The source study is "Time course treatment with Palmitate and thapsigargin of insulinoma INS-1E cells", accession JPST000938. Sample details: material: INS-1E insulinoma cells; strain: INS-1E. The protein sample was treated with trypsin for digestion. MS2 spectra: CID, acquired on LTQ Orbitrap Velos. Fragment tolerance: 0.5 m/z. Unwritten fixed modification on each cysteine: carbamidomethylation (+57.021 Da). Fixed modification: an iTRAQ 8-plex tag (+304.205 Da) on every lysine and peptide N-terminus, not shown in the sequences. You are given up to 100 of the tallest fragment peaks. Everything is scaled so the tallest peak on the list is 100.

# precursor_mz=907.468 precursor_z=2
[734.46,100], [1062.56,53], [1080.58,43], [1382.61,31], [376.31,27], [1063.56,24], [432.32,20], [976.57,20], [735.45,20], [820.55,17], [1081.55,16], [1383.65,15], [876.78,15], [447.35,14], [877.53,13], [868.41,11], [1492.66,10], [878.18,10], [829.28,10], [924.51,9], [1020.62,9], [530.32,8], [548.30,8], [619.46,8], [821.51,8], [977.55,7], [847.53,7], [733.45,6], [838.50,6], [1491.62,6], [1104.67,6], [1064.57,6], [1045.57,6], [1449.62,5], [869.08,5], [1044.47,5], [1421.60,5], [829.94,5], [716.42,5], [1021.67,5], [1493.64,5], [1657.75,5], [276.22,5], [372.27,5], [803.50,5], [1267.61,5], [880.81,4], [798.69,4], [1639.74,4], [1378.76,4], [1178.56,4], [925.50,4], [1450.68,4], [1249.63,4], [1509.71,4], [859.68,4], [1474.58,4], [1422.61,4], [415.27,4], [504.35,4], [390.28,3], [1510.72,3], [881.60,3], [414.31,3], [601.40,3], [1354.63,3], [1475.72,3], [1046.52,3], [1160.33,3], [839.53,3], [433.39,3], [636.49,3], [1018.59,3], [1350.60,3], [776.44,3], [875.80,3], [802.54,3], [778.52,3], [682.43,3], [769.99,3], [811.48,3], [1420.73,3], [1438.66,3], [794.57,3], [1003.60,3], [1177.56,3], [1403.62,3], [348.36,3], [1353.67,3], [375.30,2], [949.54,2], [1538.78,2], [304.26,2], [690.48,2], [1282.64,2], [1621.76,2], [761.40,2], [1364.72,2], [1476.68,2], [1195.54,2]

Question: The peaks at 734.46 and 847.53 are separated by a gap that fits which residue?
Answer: The gap comes to 113.07. The residue that fits is leucine or isoleucine (L/I), residue mass 113.08.

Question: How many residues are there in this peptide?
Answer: 13 residues.

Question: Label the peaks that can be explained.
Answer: y2 +TR (276.22), y3 +R (432.32), y6 +QYD (838.50), y8 +LE (1080.58), y9 +D (1195.54), y12 +ATA (1438.66), b1 +A (376.31), b2 +A (447.35), b3 +T (548.30), b4 +A (619.46), b5 +D (734.46), b6 +L (847.53), b7 +E (976.57), b8 +Q (1104.67), b9 +Y (1267.61), b10 +D (1382.61), b11 +R (1538.78), y3-H2O (414.31), y3-NH3 (415.27), y7-H2O (949.54), y8-H2O (1062.56), y9-H2O (1177.56), y9-NH3 (1178.56), y12-H2O (1420.73), b4-H2O (601.40), b5-H2O (716.42), b10-H2O (1364.72), b12-H2O (1621.76), a1 (348.36), y4-NH3 or b3-H2O (530.32), b12 2+ or y6-H2O (820.55), y3 13C (433.39), b5 13C (735.45), y6 13C (839.53), b7 13C (977.55), y8 13C (1081.55), b10 13C (1383.65)

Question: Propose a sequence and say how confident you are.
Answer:
1. AATADLEQYDRTR - 99%

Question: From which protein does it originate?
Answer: Nucleobindin-2 (Nucb2, Q9JI85, Rattus norvegicus), residues 161 to 173.

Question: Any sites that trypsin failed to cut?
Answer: Missed after R11; count 1.

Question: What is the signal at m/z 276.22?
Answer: The peak at m/z 276.22 is assigned to y2, which represents the last 2 residues (TR), charge 1+.

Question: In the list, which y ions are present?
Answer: y2, y3, y6, y8, y9 and y12.